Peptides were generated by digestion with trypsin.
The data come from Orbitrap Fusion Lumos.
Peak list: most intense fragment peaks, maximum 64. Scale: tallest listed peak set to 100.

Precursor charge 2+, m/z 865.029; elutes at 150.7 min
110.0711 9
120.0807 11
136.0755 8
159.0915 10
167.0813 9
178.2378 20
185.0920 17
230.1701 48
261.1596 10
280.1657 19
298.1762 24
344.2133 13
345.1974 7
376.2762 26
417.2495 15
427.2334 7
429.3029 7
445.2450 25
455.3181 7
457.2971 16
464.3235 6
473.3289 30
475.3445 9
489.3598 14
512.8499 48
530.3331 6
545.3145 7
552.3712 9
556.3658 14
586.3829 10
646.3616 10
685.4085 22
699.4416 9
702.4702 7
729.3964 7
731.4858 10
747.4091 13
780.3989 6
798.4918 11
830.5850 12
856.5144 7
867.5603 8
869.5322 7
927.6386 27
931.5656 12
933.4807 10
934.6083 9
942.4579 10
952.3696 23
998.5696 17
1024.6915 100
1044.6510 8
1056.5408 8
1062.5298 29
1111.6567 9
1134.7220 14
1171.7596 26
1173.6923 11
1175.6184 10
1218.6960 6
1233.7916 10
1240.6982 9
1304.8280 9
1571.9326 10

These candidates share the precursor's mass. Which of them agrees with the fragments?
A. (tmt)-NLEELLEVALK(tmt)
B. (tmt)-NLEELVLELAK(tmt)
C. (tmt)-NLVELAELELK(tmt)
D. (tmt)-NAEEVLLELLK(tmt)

Best fit: C
Match counts for b and y ions: 5 for A, 3 for B, 15 for C and 6 for D.

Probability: 99%
Peak annotations:
230.1701 → cleaved tag
344.2133 → b1
376.2762 → y1
429.3029 → a2
457.2971 → b2
489.3598 → y2
556.3658 → b3
685.4085 → b4
731.4858 → y4
798.4918 → b5
856.5144 → p-NH3(2+)
869.5322 → b6
931.5656 → y6
998.5696 → b7
1044.6510 → y7
1111.6567 → b8
1173.6923 → y8
1240.6982 → b9